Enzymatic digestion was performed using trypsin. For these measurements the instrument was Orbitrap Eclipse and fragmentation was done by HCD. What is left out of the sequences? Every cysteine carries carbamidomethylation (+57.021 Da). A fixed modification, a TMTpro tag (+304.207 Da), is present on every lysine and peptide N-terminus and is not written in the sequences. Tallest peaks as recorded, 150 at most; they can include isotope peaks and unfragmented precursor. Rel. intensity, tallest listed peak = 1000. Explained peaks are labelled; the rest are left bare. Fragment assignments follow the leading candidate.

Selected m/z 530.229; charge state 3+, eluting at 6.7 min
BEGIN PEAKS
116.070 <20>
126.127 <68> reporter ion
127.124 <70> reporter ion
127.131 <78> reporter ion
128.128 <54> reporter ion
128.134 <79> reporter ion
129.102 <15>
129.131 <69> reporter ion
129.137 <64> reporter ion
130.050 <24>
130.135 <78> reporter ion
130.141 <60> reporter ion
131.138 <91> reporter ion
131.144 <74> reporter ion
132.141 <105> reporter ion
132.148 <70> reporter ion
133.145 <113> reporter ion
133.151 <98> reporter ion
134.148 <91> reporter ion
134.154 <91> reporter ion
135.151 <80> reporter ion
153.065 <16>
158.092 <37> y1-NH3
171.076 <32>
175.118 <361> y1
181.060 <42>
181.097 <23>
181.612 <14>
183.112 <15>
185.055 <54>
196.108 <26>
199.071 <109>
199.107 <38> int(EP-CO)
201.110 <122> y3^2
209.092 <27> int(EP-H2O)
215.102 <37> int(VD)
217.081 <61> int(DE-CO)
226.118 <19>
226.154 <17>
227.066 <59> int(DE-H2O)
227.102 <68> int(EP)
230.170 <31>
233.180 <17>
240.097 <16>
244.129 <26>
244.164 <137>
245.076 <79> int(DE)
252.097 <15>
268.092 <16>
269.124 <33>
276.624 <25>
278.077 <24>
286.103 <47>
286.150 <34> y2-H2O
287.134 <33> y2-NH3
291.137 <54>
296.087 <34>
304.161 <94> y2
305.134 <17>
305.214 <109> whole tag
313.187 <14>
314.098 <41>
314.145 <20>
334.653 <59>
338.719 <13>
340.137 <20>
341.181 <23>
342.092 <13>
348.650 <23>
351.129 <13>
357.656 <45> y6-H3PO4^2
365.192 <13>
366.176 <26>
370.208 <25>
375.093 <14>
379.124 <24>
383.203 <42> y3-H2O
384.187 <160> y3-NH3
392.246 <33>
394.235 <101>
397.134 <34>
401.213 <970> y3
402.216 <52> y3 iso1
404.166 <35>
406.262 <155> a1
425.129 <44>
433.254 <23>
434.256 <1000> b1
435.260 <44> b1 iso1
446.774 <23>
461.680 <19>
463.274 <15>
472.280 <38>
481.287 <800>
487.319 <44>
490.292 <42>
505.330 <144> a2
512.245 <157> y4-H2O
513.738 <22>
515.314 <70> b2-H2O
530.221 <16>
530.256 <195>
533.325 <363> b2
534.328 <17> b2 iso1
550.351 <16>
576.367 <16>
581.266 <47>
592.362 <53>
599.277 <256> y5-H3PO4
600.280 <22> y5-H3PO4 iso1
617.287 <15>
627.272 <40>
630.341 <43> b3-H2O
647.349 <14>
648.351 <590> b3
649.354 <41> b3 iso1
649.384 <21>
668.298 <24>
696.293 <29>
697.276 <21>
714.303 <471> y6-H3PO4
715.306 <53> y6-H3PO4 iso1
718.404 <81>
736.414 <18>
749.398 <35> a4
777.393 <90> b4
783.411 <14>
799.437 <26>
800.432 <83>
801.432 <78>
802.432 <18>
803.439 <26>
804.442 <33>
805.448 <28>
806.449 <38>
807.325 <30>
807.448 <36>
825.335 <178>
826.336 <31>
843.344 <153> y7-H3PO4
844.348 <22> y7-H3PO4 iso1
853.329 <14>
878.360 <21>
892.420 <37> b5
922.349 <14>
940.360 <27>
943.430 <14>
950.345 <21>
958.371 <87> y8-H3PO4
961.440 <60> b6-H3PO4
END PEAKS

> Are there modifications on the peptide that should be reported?
Yes, it bears phosphorylation on S6.

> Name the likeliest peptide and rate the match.
EVDEDS[Phospho]EPER (99%)

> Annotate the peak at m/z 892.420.
The peak at m/z 892.420 is assigned to b5, which represents the first 5 residues (EVDED), charge 1+.

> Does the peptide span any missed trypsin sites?
It has none.

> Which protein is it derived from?
Ubiquitin carboxyl-terminal hydrolase 39 (USP39, Q53GS9), residues 77 to 86.